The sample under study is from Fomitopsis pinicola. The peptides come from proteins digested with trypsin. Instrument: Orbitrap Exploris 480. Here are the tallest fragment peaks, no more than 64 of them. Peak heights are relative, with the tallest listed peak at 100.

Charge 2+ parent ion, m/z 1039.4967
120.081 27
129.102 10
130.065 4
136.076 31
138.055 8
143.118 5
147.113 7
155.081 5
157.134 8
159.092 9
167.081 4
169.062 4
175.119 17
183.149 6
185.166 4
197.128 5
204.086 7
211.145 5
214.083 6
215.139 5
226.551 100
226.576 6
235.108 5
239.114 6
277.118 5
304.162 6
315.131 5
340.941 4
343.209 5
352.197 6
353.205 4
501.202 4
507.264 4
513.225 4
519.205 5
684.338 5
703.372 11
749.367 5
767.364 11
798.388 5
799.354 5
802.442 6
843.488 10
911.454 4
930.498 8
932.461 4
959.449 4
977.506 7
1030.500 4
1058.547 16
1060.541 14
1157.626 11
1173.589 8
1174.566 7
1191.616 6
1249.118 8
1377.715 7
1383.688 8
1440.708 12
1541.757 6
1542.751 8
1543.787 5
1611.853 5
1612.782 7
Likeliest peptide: SSGFSATGPLDFLNSWTYK
Posterior probability: 0.99
Theoretical neutral mass: 2076.9793 Da | Share of listed intensity explained: 29% | Cleavages seen: 9 of 18 | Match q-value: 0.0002 | Protein match: Phosphoglycerate mutase-like protein (FOMPIDRAFT_1046469, S8G0X2) | Protein positions: 163-181 | Order taken from the database: S1-S5, P9-D11, S15-Y18
Annotation: imm. F 120.081 | y1-H2O 129.102 | imm. Y 136.076 | y1 147.113 | imm. W 159.092 | b3-H2O 214.083 | y5 684.338 | y6 798.388 | y7 911.454 | prec-H2O 2+ 1030.500 | y8 1058.547 | y11 1383.688 | y12 1440.708 | y13 1541.757 | y13 isotope 1542.751 | y14 1612.782